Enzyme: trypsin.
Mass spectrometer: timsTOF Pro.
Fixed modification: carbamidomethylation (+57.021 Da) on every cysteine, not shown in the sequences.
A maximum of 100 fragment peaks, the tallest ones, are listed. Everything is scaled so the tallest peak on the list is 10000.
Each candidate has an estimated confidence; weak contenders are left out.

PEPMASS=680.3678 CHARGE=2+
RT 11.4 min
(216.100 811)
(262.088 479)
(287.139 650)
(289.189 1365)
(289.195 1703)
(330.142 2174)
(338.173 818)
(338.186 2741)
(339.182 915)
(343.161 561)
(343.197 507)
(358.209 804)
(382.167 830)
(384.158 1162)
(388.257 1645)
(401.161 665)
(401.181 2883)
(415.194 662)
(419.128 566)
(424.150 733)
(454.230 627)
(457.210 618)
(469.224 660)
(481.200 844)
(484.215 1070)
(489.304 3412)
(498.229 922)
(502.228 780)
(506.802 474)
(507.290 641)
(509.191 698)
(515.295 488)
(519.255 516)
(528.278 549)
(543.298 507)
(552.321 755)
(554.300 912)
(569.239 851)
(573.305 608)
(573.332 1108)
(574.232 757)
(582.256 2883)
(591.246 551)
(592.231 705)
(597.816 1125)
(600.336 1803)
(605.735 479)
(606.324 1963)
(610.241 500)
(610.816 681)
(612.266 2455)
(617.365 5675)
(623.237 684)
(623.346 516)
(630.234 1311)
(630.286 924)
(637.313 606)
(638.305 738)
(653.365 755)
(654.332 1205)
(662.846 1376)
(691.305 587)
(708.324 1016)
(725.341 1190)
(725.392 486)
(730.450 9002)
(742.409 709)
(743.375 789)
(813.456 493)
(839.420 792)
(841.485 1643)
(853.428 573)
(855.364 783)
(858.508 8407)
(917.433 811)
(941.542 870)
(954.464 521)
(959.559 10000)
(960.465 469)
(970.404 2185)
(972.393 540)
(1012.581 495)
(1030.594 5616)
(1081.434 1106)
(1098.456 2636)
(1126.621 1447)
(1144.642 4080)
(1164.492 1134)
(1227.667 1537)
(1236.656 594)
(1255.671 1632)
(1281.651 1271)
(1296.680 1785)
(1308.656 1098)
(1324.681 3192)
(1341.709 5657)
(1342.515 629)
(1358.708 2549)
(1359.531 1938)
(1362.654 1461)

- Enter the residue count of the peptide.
  13 amino acid residues.

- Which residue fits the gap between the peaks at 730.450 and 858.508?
  Gap of 128.058 observed, consistent with residue mass 128.059 for glutamine (Q).

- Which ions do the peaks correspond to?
  289.189 = y3 +AAK, 388.257 = y4 +V, 489.304 = y5 +T, 617.365 = y6 +Q, 730.450 = y7 +L, 858.508 = y8 +Q, 959.559 = y9 +T, 1030.594 = y10 +A, 1144.642 = y11 +N, 623.346 = y12++ +T, 216.100 = b2 +NT, 330.142 = b3 +N, 401.181 = b4 +A, 502.228 = b5 +T, 630.286 = b6 +Q, 743.375 = b7 +L, 600.336 = y6-NH3, 841.485 = y8-NH3, 941.542 = y9-H2O, 1012.581 = y10-H2O, 507.290 = y10-NH3++, 1126.621 = y11-H2O, 1227.667 = y12-H2O, 384.158 = b4-NH3, 484.215 = b5-H2O, 853.428 = b8-H2O, 954.464 = b9-H2O, 287.139 = int(TNA), 343.197 = int(TQL), 415.194 = int(NATQ)

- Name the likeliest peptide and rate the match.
  1. NTNATQLQTVAAK: 99%